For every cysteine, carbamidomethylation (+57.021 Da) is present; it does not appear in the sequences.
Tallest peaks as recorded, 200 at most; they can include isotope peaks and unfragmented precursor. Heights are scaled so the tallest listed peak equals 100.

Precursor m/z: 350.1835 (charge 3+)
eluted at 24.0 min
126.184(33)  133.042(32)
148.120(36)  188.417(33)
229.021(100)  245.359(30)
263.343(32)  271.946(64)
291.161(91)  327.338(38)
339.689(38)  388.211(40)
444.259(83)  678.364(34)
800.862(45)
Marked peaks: 444.259 y4; 291.161 y5++ +H; 678.364 y6 +P; 339.689 y6++; 388.211 y7++ +P; 133.042 imm. C(cam)
Call: LCPPHPTAR [confident, 99%]
Formula: C45H73N15O12S | Monoisotopic mass: 1047.5284 Da | Mass error: +0.3 ppm | Explained intensity: 44% | Bond coverage: 4 of 8 | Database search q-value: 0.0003 | From protein: Alpha-tubulin N-acetyltransferase 1 (ATAT1, Q5SQI0) | Species: Homo sapiens

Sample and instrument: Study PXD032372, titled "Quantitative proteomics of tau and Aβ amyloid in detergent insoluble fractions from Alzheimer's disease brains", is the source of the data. The sample material stems from Homo sapiens. The sample: material: frontal cortex; clinical group: Alzheimer's disease. Digestion was done with trypsin. Note that the data were acquired on Orbitrap Eclipse with HCD fragmentation.